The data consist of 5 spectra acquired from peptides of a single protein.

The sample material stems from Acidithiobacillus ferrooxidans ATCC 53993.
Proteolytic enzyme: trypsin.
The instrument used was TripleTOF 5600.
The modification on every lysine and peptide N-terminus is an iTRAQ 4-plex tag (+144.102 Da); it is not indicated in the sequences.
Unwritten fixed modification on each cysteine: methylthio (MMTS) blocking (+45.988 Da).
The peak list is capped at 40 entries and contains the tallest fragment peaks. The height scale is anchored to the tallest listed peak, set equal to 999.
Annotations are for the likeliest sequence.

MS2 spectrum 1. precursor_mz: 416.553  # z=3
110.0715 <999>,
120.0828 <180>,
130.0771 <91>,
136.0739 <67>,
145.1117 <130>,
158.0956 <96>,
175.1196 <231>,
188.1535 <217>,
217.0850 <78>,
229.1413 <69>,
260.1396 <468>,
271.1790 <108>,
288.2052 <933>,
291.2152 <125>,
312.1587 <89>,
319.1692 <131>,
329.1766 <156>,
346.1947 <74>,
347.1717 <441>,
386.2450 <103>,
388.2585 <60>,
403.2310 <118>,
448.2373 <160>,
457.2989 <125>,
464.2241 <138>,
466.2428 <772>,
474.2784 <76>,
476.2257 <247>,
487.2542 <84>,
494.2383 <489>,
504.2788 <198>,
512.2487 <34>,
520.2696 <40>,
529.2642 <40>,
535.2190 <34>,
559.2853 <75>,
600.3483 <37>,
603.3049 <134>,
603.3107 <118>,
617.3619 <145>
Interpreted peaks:
| m/z | ion |
|---|---|
| 175.12 | y1 +R |
| 288.21 | y2 +L |
| 403.23 | y3 +D |
| 504.28 | y4 +T |
| 617.36 | y5 +L |
| 260.14 | b1 +D |
| 347.17 | b2 +S |
| 494.24 | b3 +F |
| 271.18 | y2-NH3 |
| 487.25 | y4-NH3 |
| 476.23 | b3-H2O |
| 319.17 | a2 |
| 466.24 | a3 |
| 110.07 | immonium H |
| 120.08 | immonium F |
| 145.11 | tag ion |
Candidate sequences:
#1 DSFHLTDLR: 0.99

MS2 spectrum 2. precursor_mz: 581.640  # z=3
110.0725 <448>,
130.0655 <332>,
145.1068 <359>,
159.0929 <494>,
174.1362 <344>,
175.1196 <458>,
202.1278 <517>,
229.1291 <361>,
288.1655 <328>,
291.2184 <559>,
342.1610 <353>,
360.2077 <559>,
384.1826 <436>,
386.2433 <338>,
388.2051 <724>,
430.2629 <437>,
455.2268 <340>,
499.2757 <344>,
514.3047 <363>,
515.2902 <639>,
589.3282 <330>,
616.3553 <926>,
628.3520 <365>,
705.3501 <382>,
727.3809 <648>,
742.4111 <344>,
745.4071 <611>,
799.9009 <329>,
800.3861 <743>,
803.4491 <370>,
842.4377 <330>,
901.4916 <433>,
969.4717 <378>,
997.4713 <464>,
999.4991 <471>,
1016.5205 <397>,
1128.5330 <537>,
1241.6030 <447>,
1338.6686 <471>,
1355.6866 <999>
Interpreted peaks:
| m/z | ion |
|---|---|
| 175.12 | y1 +R |
| 616.36 | y5 |
| 745.41 | y6 +E |
| 901.49 | y7 +R |
| 1016.52 | y8 +D |
| 1355.69 | y11 +PLE |
| 202.13 | b1 +G |
| 388.21 | b2 +W |
| 727.38 | b5 +PLE |
| 229.13 | y2-NH3 |
| 999.50 | y8-NH3 |
| 1128.53 | y9-NH3 |
| 1241.60 | y10-NH3 |
| 1338.67 | y11-NH3 |
| 174.14 | a1 |
| 360.21 | a2 |
| 159.09 | immonium W |
| 145.11 | tag ion |
Candidate sequences:
#1 GWPLEDREWAIAR: 0.99

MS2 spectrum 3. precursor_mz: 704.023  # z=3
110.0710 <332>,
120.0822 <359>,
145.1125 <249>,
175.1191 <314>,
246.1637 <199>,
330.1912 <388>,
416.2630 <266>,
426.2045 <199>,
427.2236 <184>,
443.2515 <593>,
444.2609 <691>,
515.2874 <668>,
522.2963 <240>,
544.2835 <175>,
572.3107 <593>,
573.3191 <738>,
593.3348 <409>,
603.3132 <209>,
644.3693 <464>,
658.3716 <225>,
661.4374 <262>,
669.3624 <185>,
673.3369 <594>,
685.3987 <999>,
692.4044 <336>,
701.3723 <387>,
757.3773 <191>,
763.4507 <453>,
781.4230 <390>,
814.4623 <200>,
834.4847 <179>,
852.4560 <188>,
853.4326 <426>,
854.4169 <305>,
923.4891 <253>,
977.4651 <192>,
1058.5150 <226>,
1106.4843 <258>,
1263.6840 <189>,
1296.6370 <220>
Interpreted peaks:
| m/z | ion |
|---|---|
| 175.12 | y1 +R |
| 644.37 | y6 |
| 781.42 | y7 +H |
| 852.46 | y8 +A |
| 923.49 | y9 +A |
| 1296.64 | y12 +EDE |
| 444.26 | b3 +LGE |
| 515.29 | b4 +A |
| 701.37 | b5 +W |
| 814.46 | b6 +L |
| 1058.52 | b8 +ED |
| 854.42 | b15^2+ |
| 416.26 | a3 |
| 110.07 | immonium H |
Candidate sequences:
#1 LGEAWLEDEAAHAVAIDR: 0.99

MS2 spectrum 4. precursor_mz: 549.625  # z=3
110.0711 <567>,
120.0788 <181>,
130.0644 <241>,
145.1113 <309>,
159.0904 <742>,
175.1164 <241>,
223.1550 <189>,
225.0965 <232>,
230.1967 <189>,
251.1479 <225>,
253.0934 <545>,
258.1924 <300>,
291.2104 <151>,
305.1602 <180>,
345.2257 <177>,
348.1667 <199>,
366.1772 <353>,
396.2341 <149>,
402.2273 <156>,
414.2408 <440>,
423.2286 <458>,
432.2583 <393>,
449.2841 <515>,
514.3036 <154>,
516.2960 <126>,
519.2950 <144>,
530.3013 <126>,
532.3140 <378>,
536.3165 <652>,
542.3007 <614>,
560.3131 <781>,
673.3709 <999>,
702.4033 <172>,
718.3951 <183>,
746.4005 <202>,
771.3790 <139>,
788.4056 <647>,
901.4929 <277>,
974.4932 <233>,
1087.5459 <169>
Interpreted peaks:
| m/z | ion |
|---|---|
| 175.12 | y1 +R |
| 423.23 | y3 +TF |
| 536.32 | y4 +L |
| 673.37 | y5 +H |
| 788.41 | y6 +D |
| 901.49 | y7 +L |
| 258.19 | b1 +L |
| 345.23 | b2 +S |
| 432.26 | b3 +S |
| 560.31 | b4 +Q |
| 746.40 | b5 +W |
| 974.49 | b7 +LD |
| 305.16 | y2-NH3 |
| 519.30 | y4-NH3 |
| 771.38 | y6-NH3 |
| 414.24 | b3-H2O |
| 542.30 | b4-H2O |
| 230.20 | a1 |
| 718.40 | a5 |
| 223.16 | int(HL-CO) |
| 225.10 | int(DH-CO) |
| 251.15 | int(HL) |
| 253.09 | int(DH) |
| 366.18 | int(LDH) |
| 110.07 | immonium H |
| 120.08 | immonium F |
| 159.09 | immonium W |
Candidate sequences:
#1 LSSQWLDHLTFR: 0.99

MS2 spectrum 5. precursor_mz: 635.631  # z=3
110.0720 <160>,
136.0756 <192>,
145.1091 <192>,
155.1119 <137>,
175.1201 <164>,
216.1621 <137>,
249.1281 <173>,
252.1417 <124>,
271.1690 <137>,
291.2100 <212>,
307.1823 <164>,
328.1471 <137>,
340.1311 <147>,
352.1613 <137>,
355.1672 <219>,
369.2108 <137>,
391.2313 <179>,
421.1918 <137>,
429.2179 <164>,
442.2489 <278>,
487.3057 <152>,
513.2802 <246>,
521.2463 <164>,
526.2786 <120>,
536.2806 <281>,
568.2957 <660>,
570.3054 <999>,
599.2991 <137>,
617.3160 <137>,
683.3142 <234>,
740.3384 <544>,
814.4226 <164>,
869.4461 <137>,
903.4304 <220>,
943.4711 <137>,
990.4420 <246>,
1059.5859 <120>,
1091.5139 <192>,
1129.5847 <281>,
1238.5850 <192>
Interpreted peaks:
| m/z | ion |
|---|---|
| 175.12 | y1 +R |
| 249.13 | y4^2+ +QGH |
| 568.30 | y5 +A |
| 683.31 | y6 +D |
| 740.34 | y7 +G |
| 990.44 | y9 +SY |
| 442.25 | b3 +APE |
| 513.28 | b4 +A |
| 570.31 | b5 +G |
| 814.42 | b7 +PF |
| 110.07 | immonium H |
| 136.08 | immonium Y |
| 145.11 | tag ion |
Candidate sequences:
#1 APEAGPFTSYGDAQGHR: 0.99

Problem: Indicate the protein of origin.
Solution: Pyridine nucleotide-disulfide oxidoreductase (DN052_12750, A0A2W1KCZ1).

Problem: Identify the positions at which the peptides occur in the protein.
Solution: GWPLEDREWAIAR (137-149), LGEAWLEDEAAHAVAIDR (150-167), DSFHLTDLR (227-235), APEAGPFTSYGDAQGHR (773-789), LSSQWLDHLTFR (1155-1166).

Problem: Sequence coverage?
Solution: 69 of the 1168 residues, or 6%.